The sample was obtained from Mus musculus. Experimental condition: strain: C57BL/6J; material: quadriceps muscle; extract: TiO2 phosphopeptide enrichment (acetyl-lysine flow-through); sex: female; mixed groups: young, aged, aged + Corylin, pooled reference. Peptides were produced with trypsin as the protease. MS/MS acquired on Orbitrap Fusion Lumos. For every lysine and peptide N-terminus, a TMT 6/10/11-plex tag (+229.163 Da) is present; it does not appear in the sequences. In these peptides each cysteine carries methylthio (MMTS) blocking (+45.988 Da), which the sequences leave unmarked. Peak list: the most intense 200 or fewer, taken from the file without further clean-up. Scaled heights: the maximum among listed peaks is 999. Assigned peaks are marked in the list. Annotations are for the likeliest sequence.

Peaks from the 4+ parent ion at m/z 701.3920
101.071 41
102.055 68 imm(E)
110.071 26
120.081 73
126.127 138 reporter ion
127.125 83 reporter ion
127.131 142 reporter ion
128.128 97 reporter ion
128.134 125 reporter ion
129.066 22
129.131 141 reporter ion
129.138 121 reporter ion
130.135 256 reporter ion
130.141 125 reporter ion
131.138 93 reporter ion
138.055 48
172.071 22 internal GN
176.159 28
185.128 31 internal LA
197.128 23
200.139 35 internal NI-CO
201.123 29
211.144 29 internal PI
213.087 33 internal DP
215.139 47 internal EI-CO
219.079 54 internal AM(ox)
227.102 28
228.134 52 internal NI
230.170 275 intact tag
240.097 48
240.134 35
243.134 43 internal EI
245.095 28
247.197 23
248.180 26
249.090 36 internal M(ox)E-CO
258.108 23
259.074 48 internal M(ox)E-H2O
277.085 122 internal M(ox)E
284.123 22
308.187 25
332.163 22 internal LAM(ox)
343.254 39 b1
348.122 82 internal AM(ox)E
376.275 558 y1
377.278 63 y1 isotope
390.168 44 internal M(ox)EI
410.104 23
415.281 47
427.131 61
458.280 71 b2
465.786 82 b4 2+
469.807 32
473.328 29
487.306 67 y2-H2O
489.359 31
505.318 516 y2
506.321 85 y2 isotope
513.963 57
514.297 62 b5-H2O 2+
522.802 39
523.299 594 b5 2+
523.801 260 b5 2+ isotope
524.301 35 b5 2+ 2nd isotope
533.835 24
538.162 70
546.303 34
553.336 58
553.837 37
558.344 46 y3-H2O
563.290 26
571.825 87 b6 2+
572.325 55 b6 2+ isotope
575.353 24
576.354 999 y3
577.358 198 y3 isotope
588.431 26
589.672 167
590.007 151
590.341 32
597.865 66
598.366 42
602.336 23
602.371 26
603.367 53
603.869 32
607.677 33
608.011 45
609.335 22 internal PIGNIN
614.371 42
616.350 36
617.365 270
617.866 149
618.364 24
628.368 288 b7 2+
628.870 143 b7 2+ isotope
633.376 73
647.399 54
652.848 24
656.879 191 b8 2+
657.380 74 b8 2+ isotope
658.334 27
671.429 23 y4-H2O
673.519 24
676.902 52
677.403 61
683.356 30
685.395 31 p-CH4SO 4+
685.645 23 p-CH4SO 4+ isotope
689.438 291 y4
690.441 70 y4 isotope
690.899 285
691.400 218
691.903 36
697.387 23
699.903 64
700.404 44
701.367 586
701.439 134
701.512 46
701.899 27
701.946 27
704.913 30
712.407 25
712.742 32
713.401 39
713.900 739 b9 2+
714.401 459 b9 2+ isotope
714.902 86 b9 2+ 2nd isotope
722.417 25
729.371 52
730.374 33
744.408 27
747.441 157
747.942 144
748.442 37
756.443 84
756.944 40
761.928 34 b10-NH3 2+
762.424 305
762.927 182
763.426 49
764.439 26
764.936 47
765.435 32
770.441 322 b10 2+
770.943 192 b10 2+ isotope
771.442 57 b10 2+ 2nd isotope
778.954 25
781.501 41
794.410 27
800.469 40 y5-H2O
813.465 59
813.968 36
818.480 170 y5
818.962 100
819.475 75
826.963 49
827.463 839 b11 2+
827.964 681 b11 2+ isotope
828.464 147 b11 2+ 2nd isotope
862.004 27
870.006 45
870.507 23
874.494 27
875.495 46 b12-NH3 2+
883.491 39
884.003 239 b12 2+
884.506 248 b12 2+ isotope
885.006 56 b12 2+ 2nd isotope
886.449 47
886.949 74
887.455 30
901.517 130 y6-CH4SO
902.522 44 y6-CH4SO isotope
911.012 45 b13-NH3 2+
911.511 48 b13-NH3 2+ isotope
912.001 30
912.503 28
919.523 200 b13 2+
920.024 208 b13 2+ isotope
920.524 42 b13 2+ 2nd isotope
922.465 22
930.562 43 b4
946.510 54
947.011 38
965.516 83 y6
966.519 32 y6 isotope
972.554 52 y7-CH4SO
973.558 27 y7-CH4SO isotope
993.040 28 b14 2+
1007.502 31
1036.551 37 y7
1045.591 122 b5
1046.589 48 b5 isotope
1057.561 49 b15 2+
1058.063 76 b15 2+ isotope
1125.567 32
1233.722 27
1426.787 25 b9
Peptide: LN(deam)KDDPIGNINLAM(ox)EIAEK 0.99
Chemical formula: C114[13C]12H211N26[15N]3O39S
Calculated mass: 2801.5453 Da
Mass error: -2.3 ppm
Share of listed intensity explained: 67%
Backbone bonds with an ion: 17 of 18
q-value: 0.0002
Protein match: Alpha-actinin-2 (Actn2, Q9JI91)
Location: 203-221
Stretches of unproven order: K3-D4